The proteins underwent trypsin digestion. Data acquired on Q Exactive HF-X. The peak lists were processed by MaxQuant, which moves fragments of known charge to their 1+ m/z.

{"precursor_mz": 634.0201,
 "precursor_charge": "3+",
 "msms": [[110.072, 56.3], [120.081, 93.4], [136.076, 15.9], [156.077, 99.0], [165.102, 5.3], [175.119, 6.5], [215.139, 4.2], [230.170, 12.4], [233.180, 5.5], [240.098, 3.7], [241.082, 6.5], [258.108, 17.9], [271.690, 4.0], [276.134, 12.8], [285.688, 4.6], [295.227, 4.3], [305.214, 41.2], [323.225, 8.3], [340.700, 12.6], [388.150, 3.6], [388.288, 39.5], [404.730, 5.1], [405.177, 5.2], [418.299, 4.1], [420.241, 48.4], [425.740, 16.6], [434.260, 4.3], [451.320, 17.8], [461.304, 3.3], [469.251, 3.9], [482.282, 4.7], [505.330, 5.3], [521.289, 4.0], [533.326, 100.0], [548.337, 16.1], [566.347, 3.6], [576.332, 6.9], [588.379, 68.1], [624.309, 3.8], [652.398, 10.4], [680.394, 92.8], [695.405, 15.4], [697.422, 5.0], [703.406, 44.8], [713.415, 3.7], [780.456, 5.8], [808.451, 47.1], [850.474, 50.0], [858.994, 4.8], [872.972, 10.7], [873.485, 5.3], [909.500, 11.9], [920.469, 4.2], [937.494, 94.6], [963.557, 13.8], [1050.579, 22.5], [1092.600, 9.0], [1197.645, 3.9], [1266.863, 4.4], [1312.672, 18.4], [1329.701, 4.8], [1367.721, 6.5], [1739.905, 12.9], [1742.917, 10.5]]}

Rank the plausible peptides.
1. (tmtpro)-DIFQEIFDK(tmtpro)H | 0.99

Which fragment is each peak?
Imm-H	110.072
Imm-F	120.081
y1	156.077
int QE-H2O	240.098
int QE	258.108
int FQ	276.134
tag ion	305.214
int FQE	405.177
b1	420.241
y4 2+	425.740
y5 2+	482.282
a2	505.330
b2	533.326
int DK(tmtpro)	548.337
y2	588.379
a3	652.398
b3	680.394
int FDK(tmtpro)	695.405
y3	703.406
a4	780.456
b4	808.451
y4	850.474
a5	909.500
b5-NH3	920.469
b5	937.494
y5	963.557
b6	1050.579
y6	1092.600
b7	1197.645
b8	1312.672
y8	1367.721

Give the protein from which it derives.
Isocitrate dehydrogenase [NADP] (IDH2, A0A9F2R1W4), residues 212 to 221.

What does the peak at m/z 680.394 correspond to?
The ion observed at m/z 680.394 is b3. It represents the first 3 residues (DIF), charge 1+.

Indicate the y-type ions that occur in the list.
y1, y2, y3, y4, y5, y6 and y8.

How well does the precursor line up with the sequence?
The theoretical m/z is 634.0202, which gives an error of -0.1 ppm.